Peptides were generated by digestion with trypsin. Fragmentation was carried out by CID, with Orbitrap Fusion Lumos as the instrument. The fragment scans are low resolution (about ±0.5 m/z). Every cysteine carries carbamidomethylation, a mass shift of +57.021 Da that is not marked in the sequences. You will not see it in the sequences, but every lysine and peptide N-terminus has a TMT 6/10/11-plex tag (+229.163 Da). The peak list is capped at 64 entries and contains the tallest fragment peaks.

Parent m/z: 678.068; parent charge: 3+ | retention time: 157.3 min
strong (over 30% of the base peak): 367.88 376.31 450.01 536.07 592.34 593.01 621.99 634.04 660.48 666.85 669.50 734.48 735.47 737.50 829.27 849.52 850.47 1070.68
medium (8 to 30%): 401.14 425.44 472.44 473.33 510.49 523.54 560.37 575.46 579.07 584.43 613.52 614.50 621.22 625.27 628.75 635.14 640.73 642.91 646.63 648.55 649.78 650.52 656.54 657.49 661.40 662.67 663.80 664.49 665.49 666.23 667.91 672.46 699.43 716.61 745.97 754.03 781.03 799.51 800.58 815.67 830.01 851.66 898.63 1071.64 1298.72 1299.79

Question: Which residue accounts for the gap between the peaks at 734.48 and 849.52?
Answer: The separation is 115.04, consistent with aspartate (D) at residue mass 115.03.

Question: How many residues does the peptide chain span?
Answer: 14 residues.

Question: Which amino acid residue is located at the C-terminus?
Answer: K = lysine.

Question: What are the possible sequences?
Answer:
* VLLMLVDGIDPNFK [99%]

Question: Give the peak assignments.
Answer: 734.48 -> y4; 367.88 -> y4^2; 849.52 -> y5; 592.34 -> b9^2; 536.07 -> b8^2; 735.47 -> y4+i; 850.47 -> y5+i; 376.31 -> y1; 829.27 -> b13^2; 450.01 -> b6^2; 1070.68 -> b8; 425.44 -> y5^2; 1298.72 -> b10; 898.63 -> b6; 1071.64 -> b8+i; 1299.79 -> b10+i; 510.49 -> y7^2; 799.51 -> b5